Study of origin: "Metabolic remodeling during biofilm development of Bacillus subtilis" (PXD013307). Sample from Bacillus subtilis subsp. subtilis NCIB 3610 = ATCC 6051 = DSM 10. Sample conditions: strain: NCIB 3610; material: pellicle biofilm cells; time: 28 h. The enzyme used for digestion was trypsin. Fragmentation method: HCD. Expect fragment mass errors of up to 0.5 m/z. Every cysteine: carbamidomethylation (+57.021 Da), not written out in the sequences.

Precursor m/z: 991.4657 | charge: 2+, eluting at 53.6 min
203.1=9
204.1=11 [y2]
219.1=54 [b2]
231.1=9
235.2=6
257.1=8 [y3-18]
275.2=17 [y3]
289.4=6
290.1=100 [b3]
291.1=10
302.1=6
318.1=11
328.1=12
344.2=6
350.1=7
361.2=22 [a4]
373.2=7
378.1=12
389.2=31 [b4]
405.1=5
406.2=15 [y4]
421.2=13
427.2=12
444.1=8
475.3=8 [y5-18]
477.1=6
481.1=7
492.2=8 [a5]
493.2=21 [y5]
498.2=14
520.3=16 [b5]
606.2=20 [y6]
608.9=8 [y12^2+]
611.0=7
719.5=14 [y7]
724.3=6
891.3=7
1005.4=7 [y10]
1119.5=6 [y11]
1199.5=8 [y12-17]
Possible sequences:
1. AFAVMMDPNNGDILSMAGK, 0.99
PTMs: none | Elemental formula: C84H136N22O27S3 | Backbone bonds with an ion: 13 of 18 | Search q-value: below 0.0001 | Protein match: Penicillin-binding protein H (pbpH, Q796K8) | Measured neutral mass: 1980.917 Da